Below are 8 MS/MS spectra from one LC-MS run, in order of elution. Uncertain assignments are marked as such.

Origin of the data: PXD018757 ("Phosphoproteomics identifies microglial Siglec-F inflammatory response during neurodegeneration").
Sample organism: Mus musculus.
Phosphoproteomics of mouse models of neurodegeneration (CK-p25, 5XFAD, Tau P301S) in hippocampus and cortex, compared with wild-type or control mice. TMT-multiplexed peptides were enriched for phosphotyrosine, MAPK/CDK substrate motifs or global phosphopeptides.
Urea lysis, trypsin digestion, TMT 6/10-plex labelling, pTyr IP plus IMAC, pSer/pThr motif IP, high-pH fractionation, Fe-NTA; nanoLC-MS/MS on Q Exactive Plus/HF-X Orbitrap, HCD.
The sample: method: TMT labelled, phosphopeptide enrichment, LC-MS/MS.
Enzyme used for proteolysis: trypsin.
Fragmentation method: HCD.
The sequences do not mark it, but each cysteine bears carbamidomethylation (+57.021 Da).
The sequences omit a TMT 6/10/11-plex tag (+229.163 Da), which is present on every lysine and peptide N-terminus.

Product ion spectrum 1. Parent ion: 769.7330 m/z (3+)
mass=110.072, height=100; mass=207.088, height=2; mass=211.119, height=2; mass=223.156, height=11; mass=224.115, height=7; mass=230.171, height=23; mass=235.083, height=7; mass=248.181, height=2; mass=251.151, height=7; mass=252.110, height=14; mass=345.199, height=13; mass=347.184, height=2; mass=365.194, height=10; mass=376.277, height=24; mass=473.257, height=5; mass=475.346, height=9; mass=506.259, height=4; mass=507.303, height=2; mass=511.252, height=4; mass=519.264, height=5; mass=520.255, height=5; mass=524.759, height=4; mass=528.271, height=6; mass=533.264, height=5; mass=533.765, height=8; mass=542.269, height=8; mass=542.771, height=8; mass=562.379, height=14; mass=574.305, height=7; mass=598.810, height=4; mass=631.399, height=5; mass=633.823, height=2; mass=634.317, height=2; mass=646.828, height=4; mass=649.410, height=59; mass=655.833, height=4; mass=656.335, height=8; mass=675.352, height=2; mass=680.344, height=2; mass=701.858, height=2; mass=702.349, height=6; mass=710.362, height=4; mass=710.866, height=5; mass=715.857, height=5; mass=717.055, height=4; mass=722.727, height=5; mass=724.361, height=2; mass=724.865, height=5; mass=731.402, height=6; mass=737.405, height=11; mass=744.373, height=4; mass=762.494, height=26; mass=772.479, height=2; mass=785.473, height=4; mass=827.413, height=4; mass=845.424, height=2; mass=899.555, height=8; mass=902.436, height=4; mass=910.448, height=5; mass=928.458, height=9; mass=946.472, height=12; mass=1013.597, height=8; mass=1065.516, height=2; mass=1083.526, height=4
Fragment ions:
m/z 110.072: imm H
m/z 223.156: int HI-CO
m/z 224.115: int NH-CO
m/z 230.171: intact tag
m/z 251.151: int HI
m/z 252.110: int NH
m/z 345.199: b1
m/z 365.194: int HIN
m/z 376.277: y1
m/z 473.257: b2
m/z 475.346: y2
m/z 507.303: y7 2+
m/z 542.269: b8-H3PO4 2+
m/z 542.771: b8-H3PO4 2+ M+1
m/z 562.379: y3
m/z 574.305: b3
m/z 598.810: b9-H3PO4 2+
m/z 631.399: y4-H2O
m/z 649.410: y4
m/z 655.833: b10-H3PO4 2+
m/z 675.352: b4
m/z 724.361: b11-H3PO4 2+
m/z 744.373: b5-H3PO4
m/z 762.494: y5
m/z 845.424: b6-H3PO4
m/z 899.555: y6
m/z 946.472: b7-H3PO4
m/z 1013.597: y7
m/z 1083.526: b8-H3PO4
Candidates, best first: {"DQTTS(+79.97)TTHINHISSVK": 0.55, "DQTTSTT(+79.97)HINHISSVK": 0.20, "DQTTST(+79.97)THINHISSVK": 0.15}
From protein: Protein FAM171B (Fam171b, Q14CH0)
Species: Mus musculus

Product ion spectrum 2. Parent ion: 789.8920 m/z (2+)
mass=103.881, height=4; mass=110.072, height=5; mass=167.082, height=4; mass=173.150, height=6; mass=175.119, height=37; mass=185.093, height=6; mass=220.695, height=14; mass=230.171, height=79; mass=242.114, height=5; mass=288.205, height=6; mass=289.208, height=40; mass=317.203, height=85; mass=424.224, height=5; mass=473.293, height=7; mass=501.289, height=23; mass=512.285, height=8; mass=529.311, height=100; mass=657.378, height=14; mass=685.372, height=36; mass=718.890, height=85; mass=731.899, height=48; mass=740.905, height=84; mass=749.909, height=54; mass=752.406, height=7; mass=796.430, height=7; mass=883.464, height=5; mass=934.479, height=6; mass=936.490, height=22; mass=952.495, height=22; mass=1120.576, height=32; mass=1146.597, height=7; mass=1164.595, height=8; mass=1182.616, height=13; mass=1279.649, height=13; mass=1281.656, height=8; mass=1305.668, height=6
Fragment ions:
m/z 167.082: int PS-H2O
m/z 175.119: y1
m/z 185.093: int PS
m/z 230.171: intact tag
m/z 242.114: int PGS
m/z 288.205: y2
m/z 289.208: a1
m/z 317.203: b1
m/z 473.293: a3
m/z 501.289: b3
m/z 512.285: y5-NH3
m/z 529.311: y5
m/z 657.378: a5
m/z 685.372: b5
m/z 740.905: precursor-H3PO4 2+
m/z 796.430: y8-H3PO4
m/z 952.495: b8-H3PO4
m/z 1164.595: y12-H3PO4
Candidates, best first: {"SPSPSPTS(+79.97)PGSLR": 0.75, "SPSPSPT(+79.97)SPGSLR": 0.20}
From protein: Serine/threonine-protein kinase DCLK1 (Dclk1, Q9JLM8)
Species: Mus musculus

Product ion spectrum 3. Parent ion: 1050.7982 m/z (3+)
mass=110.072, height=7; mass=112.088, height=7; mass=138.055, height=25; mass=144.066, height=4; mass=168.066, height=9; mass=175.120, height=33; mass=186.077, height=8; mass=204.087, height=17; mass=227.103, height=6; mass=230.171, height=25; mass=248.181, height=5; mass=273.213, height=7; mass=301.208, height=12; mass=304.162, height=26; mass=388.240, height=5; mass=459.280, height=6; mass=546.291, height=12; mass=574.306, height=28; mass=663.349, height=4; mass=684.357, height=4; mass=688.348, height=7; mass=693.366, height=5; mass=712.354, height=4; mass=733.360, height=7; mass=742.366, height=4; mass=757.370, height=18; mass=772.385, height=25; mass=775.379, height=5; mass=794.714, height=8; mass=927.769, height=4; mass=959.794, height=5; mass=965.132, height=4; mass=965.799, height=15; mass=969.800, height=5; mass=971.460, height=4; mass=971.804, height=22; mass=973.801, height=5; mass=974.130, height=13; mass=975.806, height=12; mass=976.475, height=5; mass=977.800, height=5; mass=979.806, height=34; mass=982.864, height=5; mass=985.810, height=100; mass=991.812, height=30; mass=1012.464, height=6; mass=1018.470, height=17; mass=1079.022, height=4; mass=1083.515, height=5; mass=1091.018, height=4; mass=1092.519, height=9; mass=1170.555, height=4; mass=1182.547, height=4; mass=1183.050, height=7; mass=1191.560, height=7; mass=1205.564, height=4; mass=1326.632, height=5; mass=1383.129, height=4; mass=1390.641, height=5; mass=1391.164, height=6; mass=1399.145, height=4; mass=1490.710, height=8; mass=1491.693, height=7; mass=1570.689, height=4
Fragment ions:
m/z 112.088: imm R-NH3
m/z 175.120: y1
m/z 230.171: intact tag
m/z 273.213: a1
m/z 301.208: b1
m/z 304.162: y2
m/z 388.240: b2
m/z 459.280: b3
m/z 546.291: y4
m/z 574.306: b4
m/z 684.357: b12-H3PO4 2+
m/z 688.348: b5
m/z 757.370: b6-H2O
m/z 772.385: y6
m/z 775.379: b6
Candidates, best first: {"ASADNSPGRGS(+79.97)RDGSTGSS(+79.97)LEPELEER": 0.15, "ASADNSPGRGS(+79.97)RDGSTGS(+79.97)SLEPELEER": 0.15, "ASADNSPGRGSRDGS(+79.97)TGSS(+79.97)LEPELEER": 0.10, "ASADNSPGRGSRDGS(+79.97)TGS(+79.97)SLEPELEER": 0.10, "something unlisted": 0.50}

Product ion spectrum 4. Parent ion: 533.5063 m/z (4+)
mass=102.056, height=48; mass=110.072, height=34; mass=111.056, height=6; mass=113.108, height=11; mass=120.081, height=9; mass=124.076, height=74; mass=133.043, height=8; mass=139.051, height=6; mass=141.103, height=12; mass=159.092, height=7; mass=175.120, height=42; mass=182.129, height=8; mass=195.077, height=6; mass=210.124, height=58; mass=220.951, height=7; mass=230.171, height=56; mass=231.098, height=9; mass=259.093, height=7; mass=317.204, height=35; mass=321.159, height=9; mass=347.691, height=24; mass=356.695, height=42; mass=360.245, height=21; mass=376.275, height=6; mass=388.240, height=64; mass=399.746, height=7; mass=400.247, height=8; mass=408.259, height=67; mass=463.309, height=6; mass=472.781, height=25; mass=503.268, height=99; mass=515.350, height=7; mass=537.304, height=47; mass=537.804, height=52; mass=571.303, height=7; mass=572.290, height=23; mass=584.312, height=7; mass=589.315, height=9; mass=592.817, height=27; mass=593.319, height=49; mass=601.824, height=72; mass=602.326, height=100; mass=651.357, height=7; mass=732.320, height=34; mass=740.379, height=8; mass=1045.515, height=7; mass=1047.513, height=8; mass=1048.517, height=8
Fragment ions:
m/z 102.056: imm E
m/z 133.043: imm C(cam)
m/z 159.092: imm W
m/z 175.120: y1
m/z 230.171: intact tag
m/z 231.098: int EE-CO
m/z 259.093: int EE
m/z 317.204: b1
m/z 360.245: a2
m/z 388.240: b2
m/z 399.746: y4-NH3 2+
m/z 408.259: y4 2+
m/z 472.781: y5 2+
m/z 503.268: b3
m/z 515.350: y2-NH3
m/z 537.304: y6 2+
m/z 537.804: y6 2+ M+1
m/z 592.817: y7-H2O 2+
m/z 601.824: y7 2+
m/z 602.326: y7 2+ M+1
m/z 651.357: y8 2+
m/z 732.320: b5-H3PO4
Candidates, best first: {"SADCS(+79.97)VEEEPWKR": 0.99}
PTMs: phosphorylation on S5
Calculated mass: 2129.9859 Da
Intensity explained: 65%
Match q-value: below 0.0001
From protein: Excitatory amino acid transporter 2 (Slc1a2, P43006)
Species: Mus musculus
Order not fixed by the main ion series: C4-S5, P10-K12

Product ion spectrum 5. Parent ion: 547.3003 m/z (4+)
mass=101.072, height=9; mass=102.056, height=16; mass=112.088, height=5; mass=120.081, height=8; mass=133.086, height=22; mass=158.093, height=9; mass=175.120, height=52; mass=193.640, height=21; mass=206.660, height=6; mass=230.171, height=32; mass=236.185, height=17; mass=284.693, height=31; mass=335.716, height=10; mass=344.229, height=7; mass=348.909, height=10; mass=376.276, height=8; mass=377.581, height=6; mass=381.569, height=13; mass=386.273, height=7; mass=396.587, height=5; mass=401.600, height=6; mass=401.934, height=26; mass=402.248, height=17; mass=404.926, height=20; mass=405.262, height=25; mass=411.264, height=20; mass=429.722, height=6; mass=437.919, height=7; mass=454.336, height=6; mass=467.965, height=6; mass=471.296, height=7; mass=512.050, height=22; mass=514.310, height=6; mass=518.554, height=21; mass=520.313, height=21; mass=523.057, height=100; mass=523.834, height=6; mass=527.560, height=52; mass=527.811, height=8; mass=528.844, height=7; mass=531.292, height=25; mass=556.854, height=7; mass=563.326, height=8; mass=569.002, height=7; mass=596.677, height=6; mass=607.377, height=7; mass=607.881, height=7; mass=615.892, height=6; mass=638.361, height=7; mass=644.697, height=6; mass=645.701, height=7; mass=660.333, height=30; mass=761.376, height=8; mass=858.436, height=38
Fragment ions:
m/z 101.072: imm Q
m/z 102.056: imm E
m/z 112.088: imm R-NH3
m/z 120.081: imm F
m/z 158.093: y1-NH3
m/z 175.120: y1
m/z 193.640: b1 2+
m/z 230.171: intact tag
m/z 284.693: b3-H3PO4 2+
m/z 386.273: b1
m/z 402.248: y3
m/z 429.722: y7 2+
m/z 531.292: y4
m/z 615.892: b7-H3PO4 2+
m/z 638.361: a3
m/z 660.333: y5
m/z 761.376: y6
m/z 858.436: y7
Candidates, best first: {"RIS(+79.97)FKGTPTEEQVR": 0.70, "RISFKGT(+79.97)PTEEQVR": 0.25}
From protein: RasGAP-activating-like protein 1 (Rasal1, Q9Z268)
Species: Mus musculus

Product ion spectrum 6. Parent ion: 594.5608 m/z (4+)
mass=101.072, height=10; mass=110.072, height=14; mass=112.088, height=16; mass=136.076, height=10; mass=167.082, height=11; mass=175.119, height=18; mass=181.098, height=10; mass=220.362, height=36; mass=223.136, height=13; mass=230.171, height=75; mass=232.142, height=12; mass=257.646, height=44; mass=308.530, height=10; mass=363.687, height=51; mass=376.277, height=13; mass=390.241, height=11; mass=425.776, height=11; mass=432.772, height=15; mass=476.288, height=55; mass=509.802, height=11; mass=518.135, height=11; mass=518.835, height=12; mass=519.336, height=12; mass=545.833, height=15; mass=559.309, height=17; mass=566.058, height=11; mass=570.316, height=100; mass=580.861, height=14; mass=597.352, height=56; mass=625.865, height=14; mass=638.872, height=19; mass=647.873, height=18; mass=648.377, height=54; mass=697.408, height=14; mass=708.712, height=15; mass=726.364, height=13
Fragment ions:
m/z 112.088: imm R-NH3
m/z 136.076: imm Y
m/z 175.119: y1
m/z 223.136: y4 2+
m/z 230.171: intact tag
m/z 232.142: y2
m/z 257.646: y5-H3PO4 2+
m/z 363.687: y7-H3PO4 2+
m/z 432.772: b3 2+
m/z 476.288: b4 2+
m/z 597.352: b6 2+
m/z 638.872: b7-H2O 2+
m/z 647.873: b7 2+
m/z 697.408: b8 2+
m/z 726.364: y7-H3PO4
Candidates, best first: {"YKNSLETVGTPDS(+79.97)GRGR": 0.99}
PTMs: phosphorylation on S13
Calculated mass: 2374.2048 Da
Intensity explained: 51%
From protein: Synaptotagmin-7 (Syt7, Q9R0N7)
Species: Mus musculus
Order not fixed by the main ion series: Y1-N3, L5-E6, G9-S13, G14-R15

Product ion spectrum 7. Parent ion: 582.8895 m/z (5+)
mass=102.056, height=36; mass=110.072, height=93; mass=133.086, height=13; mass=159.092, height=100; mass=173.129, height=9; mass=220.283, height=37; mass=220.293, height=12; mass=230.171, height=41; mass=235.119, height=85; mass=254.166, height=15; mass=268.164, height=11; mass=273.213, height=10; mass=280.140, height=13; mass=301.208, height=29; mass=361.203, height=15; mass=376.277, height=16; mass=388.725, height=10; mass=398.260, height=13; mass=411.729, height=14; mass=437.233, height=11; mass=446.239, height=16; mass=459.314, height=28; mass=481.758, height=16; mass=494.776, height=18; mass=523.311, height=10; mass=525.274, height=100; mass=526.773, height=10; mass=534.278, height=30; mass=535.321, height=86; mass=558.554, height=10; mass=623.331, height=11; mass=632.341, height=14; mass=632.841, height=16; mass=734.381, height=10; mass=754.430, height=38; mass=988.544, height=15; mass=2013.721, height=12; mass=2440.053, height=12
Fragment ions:
m/z 102.056: imm E
m/z 110.072: imm H
m/z 159.092: imm W
m/z 230.171: intact tag
m/z 235.119: int PH
m/z 268.164: b3 2+
m/z 273.213: a1
m/z 280.140: int AAH
m/z 301.208: b1
m/z 361.203: b4 2+
m/z 376.277: y1
m/z 398.260: b2
m/z 411.729: b5 2+
m/z 446.239: b6-H3PO4 2+
m/z 459.314: y2-CH4SO
m/z 481.758: b7-H3PO4 2+
m/z 523.311: y2
m/z 525.274: b8-H3PO4 2+
m/z 526.773: y7-H2O 2+
m/z 535.321: b3
m/z 632.341: b10-H3PO4 2+
m/z 632.841: b10-H3PO4 2+ M+1
Candidates, best first: {"APHWTS(+79.97)ASLTEAAAHPHSPEM(+15.99)K": 0.85, "APHWT(+79.97)SASLTEAAAHPHSPEM(+15.99)K": 0.05, "APHWTSASLTEAAAHPHS(+79.97)PEM(+15.99)K": 0.05}
PTMs: phosphorylation on S6 and oxidation on M21
Calculated mass: 2909.3937 Da
Intensity explained: 75%
From protein: Microtubule-associated protein 2 (Map2, P20357)
Species: Mus musculus
Order not fixed by the main ion series: S6-E20

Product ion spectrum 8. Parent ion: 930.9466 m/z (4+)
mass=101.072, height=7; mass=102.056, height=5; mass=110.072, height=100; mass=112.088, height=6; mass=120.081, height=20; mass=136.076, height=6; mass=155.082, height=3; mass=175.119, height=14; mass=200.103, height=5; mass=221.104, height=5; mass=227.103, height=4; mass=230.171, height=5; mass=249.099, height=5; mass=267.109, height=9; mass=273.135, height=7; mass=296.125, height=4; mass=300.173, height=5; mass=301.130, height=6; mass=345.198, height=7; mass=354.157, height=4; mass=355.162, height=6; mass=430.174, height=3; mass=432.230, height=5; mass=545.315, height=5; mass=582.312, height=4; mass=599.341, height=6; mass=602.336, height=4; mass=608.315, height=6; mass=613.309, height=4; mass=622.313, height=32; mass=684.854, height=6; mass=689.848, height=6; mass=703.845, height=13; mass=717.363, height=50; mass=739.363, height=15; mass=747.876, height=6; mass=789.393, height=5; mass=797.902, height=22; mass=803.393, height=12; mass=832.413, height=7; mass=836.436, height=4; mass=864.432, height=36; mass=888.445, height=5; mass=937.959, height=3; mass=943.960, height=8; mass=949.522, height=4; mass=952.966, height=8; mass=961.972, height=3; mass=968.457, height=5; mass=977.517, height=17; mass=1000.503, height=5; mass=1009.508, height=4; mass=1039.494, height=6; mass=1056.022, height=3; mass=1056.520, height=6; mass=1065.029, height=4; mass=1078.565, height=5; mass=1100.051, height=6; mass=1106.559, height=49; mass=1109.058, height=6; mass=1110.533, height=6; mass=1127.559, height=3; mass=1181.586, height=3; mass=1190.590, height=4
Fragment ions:
m/z 101.072: imm Q
m/z 102.056: imm E
m/z 110.072: imm H
m/z 112.088: imm R-NH3
m/z 120.081: imm F
m/z 136.076: imm Y
m/z 155.082: int GP
m/z 175.119: y1
m/z 200.103: int AQ
m/z 227.103: int PE
m/z 230.171: intact tag
m/z 249.099: int EH-H2O
m/z 267.109: int EH
m/z 273.135: int HY-CO
m/z 300.173: y6 2+
m/z 301.130: int HY
m/z 345.198: b1
m/z 355.162: int PEQ
m/z 430.174: int EHY
m/z 432.230: b2
m/z 545.315: b3
m/z 582.312: y6-NH3
m/z 599.341: y6
m/z 602.336: b4
m/z 613.309: b9-H2O 2+
m/z 622.313: b9 2+
m/z 684.854: y14 2+
m/z 703.845: b10 2+
m/z 717.363: b5
m/z 739.363: b11 2+
m/z 789.393: y16-NH3 2+
m/z 797.902: y16 2+
m/z 803.393: b12 2+
m/z 832.413: y17-H3PO4 2+
m/z 836.436: a6
m/z 864.432: b6
m/z 888.445: b14 2+
m/z 949.522: a7
m/z 952.966: y20-H3PO4 2+
m/z 968.457: y10-NH3
m/z 977.517: b7
m/z 1009.508: y21-H3PO4 2+
m/z 1039.494: y11-NH3
m/z 1056.520: y11
m/z 1078.565: a8
m/z 1106.559: b8
m/z 1109.058: y23-H3PO4 2+
m/z 1110.533: y12-NH3
m/z 1127.559: y12
m/z 1190.590: y24-H3PO4 2+
Candidates, best first: {"DSLGDFIEHYAQLGPSS(+79.97)PEQLAAGAEEGGGPRR": 0.95}
PTMs: phosphorylation on S17
Calculated mass: 3719.7420 Da
Intensity explained: 90%
From protein: Transcriptional regulator protein Pur-beta (Purb, O35295)
Species: Mus musculus
Order not fixed by the main ion series: L13-G14, P15-S17, P18-E19, Q20-L21, A23-E27, G28-R32